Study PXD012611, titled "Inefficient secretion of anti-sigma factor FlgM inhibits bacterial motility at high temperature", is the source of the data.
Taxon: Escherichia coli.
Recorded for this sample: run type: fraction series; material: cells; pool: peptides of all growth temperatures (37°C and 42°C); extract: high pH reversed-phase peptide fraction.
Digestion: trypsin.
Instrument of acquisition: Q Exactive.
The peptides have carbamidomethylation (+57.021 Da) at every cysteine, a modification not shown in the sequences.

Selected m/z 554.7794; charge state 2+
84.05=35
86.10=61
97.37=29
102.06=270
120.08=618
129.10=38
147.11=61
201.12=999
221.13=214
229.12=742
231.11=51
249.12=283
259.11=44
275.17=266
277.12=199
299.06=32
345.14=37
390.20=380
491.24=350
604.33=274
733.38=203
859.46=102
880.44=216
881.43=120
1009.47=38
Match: EVILM[Oxidation]ADSSK, low, 60%
Peak annotations: 84.05 -> imm. E-H2O, 86.10 -> imm. L/I, 102.06 -> a1, 129.10 -> y1-H2O, 147.11 -> y1, 201.12 -> a2, 229.12 -> b2, 880.44 -> y8